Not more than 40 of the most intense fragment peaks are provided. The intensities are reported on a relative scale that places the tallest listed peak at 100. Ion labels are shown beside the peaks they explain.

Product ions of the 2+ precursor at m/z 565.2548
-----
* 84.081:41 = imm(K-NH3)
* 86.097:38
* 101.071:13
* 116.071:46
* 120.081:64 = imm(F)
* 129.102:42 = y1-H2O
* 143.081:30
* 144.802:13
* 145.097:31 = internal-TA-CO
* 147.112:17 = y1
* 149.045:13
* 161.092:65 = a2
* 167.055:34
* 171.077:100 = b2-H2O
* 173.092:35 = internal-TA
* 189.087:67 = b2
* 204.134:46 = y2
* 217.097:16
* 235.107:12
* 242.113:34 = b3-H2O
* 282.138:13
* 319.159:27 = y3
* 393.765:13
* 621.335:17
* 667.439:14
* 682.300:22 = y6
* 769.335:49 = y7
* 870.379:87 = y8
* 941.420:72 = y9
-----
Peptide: STATSTDFDGK - 99%
PTMs: none
Formula: C46H72N12O21
Theoretical neutral mass: 1128.4935 Da
Bond coverage: 7 of 10
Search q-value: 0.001
Cleavage: one end was not made by the enzyme
Order not shown by the fragments: S1-T2, T6-F8

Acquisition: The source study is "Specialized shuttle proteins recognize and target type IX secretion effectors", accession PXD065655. Source organism: Flavobacterium johnsoniae. The sample: strain: CJ1827 (streptomycin-resistant derivative of ATCC 17061); material: cell lysate; medium: Casitone Yeast Extract (CYE); extract: anti-GFP co-immunoprecipitation after DSSO cross-linking. Digestion protease: trypsin. The peptides were measured on Q Exactive Plus. Peaks come from MaxQuant's processed lists, in which most multiply charged fragments are given as 1+.